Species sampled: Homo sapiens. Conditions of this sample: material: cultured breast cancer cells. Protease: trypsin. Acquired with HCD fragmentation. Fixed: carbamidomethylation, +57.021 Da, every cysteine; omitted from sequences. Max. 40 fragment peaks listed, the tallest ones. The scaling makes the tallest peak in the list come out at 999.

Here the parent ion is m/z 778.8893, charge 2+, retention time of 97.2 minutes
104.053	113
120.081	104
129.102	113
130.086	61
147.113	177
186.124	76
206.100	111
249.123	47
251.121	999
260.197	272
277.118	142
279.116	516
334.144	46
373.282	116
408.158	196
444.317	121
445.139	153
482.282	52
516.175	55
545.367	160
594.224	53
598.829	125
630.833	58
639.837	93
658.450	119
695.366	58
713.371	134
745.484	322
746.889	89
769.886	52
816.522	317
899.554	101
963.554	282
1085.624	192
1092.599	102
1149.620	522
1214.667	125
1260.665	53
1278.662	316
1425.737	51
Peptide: MFEGEM[Oxidation]ASLTAILK, probability 0.99
Modifications: oxidation on M6 | Elemental formula: C68H113N15O22S2 | Calculated mass: 1555.7626 Da | Error: +0.9 ppm | Share of listed intensity explained: 90% | Backbone bonds with an ion: 13 of 13 | Protein: Ketosamine-3-kinase (FN3KRP, Q9HA64) | Organism: Homo sapiens | Measured neutral mass: 1555.764 Da | Residues whose order the peaks leave open: none
Assigned peaks: a2+ = 251.121; y11+ = 1149.620; b2+ = 279.116; y7+ = 745.484; y8+ = 816.522; y12+ = 1278.662; y9+ = 963.554; y2+ = 260.197; b3+ = 408.158; y11-CH4SO+ = 1085.624; y1+ = 147.113; y5+ = 545.367; internal FE = 277.118; y13++ = 713.371; y12-CH4SO+ = 1214.667; y4+ = 444.317; y6+ = 658.450; y3+ = 373.282; imm(M) = 104.053; y1-H2O+ = 129.102; imm(F) = 120.081; y10+ = 1092.599; y9-CH4SO+ = 899.554; y12++ = 639.837; precursor-CH4SO++ = 746.889; y1-NH3+ = 130.086; y12-H2O++ = 630.833; b5+ = 594.224; precursor-H2O++ = 769.886; y9++ = 482.282; y13+ = 1425.737; internal FE-CO = 249.123